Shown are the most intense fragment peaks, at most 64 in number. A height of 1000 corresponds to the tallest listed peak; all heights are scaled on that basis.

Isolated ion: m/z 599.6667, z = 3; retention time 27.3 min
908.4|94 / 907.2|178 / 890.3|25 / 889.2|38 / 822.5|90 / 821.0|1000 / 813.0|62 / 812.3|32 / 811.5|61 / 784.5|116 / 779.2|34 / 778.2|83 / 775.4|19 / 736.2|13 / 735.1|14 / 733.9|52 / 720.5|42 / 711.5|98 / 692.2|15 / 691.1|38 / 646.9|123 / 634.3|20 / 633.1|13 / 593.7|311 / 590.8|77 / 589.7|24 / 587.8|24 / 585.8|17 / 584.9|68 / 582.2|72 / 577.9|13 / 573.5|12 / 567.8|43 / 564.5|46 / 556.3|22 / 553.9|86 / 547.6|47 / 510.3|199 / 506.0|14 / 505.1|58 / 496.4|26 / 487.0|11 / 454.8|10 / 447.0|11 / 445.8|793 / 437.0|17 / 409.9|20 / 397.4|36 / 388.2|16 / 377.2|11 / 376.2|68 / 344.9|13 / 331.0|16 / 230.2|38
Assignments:
ion	m/z
y1	376.2
y2	505.1
y3	634.3
y4	691.1
y5	778.2
y6	907.2
y9(2+)	733.9
b4(2+)	445.8
b5(2+)	510.3
b6(2+)	553.9
b7(2+)	582.2
b8(2+)	646.9
b9(2+)	711.5
precursor-18(3+)	593.7
y1 isotope	377.2
y2 isotope	506.0
y4 isotope	692.2
y5 isotope	779.2
y6 isotope	908.4
Interpretation: [+229.1629]-TK[+229.1629]SDESGEEK[+229.1629] (prob. 0.99)
Modified residues: a TMT 6/10/11-plex tag on the N-terminus, a TMT 6/10/11-plex tag on K2 and a TMT 6/10/11-plex tag on K10; Calculated mass: 1795.9772 Da; Backbone bonds with an ion: 7 of 9; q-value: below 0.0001; Protein match: La-related protein 1 (Larp1, Q6ZQ58); Location: 196-205; Observed mass: 1795.978 Da

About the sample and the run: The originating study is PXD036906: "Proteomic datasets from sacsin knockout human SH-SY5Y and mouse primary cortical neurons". In terms of species, the sample is from Mus musculus. The sample was digested using trypsin. Note that fragmentation was by CID. Fragment tolerance: 0.5 m/z.